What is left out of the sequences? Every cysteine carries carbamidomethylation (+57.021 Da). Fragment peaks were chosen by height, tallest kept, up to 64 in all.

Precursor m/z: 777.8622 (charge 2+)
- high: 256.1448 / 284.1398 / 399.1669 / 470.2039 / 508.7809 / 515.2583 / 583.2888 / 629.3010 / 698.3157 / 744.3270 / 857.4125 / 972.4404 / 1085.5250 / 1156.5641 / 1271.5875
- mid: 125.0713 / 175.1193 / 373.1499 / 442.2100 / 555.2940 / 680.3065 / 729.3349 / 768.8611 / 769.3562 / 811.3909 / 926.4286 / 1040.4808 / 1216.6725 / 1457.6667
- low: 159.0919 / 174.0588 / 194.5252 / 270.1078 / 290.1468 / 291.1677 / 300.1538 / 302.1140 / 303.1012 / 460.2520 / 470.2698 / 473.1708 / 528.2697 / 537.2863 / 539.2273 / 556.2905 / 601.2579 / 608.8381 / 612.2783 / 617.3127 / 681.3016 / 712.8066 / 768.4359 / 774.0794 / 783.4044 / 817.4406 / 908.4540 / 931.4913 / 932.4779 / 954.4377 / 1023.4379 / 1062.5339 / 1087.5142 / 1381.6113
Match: PWDAIDLDNPQDR
Certainty: 0.99
Modifications: none | Molecular formula: C67H99N19O24 | Monoisotopic mass: 1553.7110 Da | Mass error: -0.8 ppm | Matched intensity: 85% | Taxon: Homo sapiens | Measured neutral mass: 1553.710 Da | Residues whose order the peaks leave open: P10-Q11
Ions assigned: imm W (159.0919), y1 (175.1193), a2 (256.1448), b2 (284.1398), y2 (290.1468), internal DAI (300.1538), internal WD (302.1140), internal WDA (373.1499), b3 (399.1669), a4 (442.2100), b4 (470.2039), y4 (515.2583), a5 (555.2940), b5 (583.2888), y5-NH3 (612.2783), y5 (629.3010), b6-H2O (680.3065), b6 (698.3157), y12++ (729.3349), y6 (744.3270), precursor-H2O++ (768.8611), precursor-NH3++ (769.3562), y7 (857.4125), b8 (926.4286), y8-H2O (954.4377), y8 (972.4404), b9-NH3 (1023.4379), y9 (1085.5250), y10 (1156.5641), y11 (1271.5875), y12 (1457.6667)

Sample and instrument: Species of origin: Homo sapiens. Peptides were fragmented with HCD.